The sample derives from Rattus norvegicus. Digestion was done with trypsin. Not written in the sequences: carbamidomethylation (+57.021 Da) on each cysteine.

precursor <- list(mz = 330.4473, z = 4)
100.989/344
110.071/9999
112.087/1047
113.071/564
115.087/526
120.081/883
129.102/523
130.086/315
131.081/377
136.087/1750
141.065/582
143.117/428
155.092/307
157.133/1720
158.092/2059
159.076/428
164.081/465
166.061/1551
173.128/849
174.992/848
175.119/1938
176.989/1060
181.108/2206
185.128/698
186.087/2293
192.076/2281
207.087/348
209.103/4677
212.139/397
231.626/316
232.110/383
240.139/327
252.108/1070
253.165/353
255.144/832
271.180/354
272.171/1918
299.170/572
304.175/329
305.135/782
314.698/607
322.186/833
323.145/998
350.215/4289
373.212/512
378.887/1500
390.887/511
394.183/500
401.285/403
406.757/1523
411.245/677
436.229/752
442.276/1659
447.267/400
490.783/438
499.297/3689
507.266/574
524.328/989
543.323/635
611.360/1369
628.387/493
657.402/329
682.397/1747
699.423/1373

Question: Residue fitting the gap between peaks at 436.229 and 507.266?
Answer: The spacing comes out at 71.037. That corresponds to alanine (A), residue mass 71.037.

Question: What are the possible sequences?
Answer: LAHNAIASLRPR
Confidence in the match: secure

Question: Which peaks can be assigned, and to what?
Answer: 175.119 [y1 +R]; 272.171 [y2 +P]; 271.180 [y4²⁺ +LR]; 628.387 [y5 +S]; 314.698 [y5²⁺]; 699.423 [y6 +A]; 350.215 [y6²⁺]; 406.757 [y7²⁺ +I]; 442.276 [y8²⁺ +A]; 499.297 [y9²⁺ +N]; 378.887 [y10³⁺ +H]; 185.128 [b2 +LA]; 322.186 [b3 +H]; 436.229 [b4 +N]; 507.266 [b5 +A]; 158.092 [y1-NH3]; 255.144 [y2-NH3]; 411.245 [y3-NH3]; 524.328 [y4-NH3]; 611.360 [y5-NH3]; 682.397 [y6-NH3]; 490.783 [y9-NH3²⁺]; 304.175 [b3-H2O]; 157.133 [a2]; 131.081 [AS-CO internal]; 141.065 [AS-H2O internal]; 159.076 [AS internal]; 181.108 [AH-CO internal]; 186.087 [NA internal]; 209.103 [AH internal]; 252.108 [HN internal]; 299.170 [NAI internal]; 323.145 [AHN internal]; 394.183 [AHNA internal]; 110.071 [imm(H)]; 112.087 [imm(R-NH3)]

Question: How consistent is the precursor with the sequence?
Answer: Theoretical m/z = 330.4480, thus error = -2.2 ppm.